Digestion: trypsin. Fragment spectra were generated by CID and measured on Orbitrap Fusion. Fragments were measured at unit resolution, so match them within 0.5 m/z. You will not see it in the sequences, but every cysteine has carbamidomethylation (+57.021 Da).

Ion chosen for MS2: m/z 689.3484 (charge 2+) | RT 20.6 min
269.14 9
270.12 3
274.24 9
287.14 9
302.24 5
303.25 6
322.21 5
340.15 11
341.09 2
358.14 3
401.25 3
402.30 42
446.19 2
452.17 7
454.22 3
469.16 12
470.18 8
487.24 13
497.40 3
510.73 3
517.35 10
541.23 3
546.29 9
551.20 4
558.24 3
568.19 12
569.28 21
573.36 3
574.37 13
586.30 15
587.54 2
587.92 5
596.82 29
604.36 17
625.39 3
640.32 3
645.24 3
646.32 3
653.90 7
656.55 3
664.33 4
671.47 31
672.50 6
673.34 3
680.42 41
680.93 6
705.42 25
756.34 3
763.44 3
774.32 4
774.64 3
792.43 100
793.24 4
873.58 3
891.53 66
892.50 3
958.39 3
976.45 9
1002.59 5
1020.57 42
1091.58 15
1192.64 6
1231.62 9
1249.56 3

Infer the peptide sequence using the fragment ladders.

Precursor record: m/z 689.3484 | charge 2+ | neutral mass 1376.682 Da.

y series from the C-terminal end, starting value H2O + H+ (19.018):
y2 303.25: +284.23 = maybe F + H, or H + M(+15.99), or K/Q + R; order not shown
y3 402.30: +99.05 = V
y4 517.35: +115.05 = D
y5 604.36: +87.01 = S
y6 705.42: +101.06 = T
y7 792.43: +87.01 = S
y8 891.53: +99.10 = V
y9 1020.57: +129.04 = E
y10 1091.58: +71.01 = A
y11 1192.64: +101.06 = T
From the final y ion to the full peptide (MH+): 185.05 = maybe A + N, or G + K/Q; order not shown

Reading from the N-terminal end, the b series starts at a proton (1.007):
b? 287.14: +286.13 = unidentified residues
b? 358.14: +71.00 = A
b? 487.24: +129.10 = E
b? 586.30: +99.06 = V
b? 673.34: +87.04 = S
b? 774.32: +100.98 = T
b? 976.45: +202.13 = maybe A + M, or D + S, or T + T; order not shown
b? 1231.62: +255.17 = maybe R + V; order not shown
From the last b ion up to MH+ less water: 128.06 = K/Q

b 1231.62 plus y 303.25 differs from the neutral mass plus two protons by 156.17 = R

Reading, N- to C-terminus: [185.05 Da]TAEVSTSDVR(K/Q) (unresolved stretches are given as masses).

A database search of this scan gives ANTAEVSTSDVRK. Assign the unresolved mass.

185.05: AN, 185.080 by calculation
Peptide mass: 1376.690 Da (calculated).

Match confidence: secure
Fragment ions: 303.25 = y2 | 402.30 = y3 | 517.35 = y4 | 604.36 = y5 | 705.42 = y6 | 792.43 = y7 | 891.53 = y8 | 1020.57 = y9 | 1091.58 = y10 | 546.29 = y10++ | 1192.64 = y11 | 596.82 = y11++ | 653.90 = y12++ | 287.14 = b3 | 358.14 = b4 | 487.24 = b5 | 586.30 = b6 | 673.34 = b7 | 774.32 = b8 | 976.45 = b10 | 1231.62 = b12 | 873.58 = y8-H2O | 1002.59 = y9-H2O | 269.14 = b3-H2O | 340.15 = b4-H2O | 469.16 = b5-H2O | 569.28 = b6-NH3 | 756.34 = b8-H2O | 958.39 = b10-H2O | 680.42 = precursor-H2O++ | 793.24 = y7 isotope | 892.50 = y8 isotope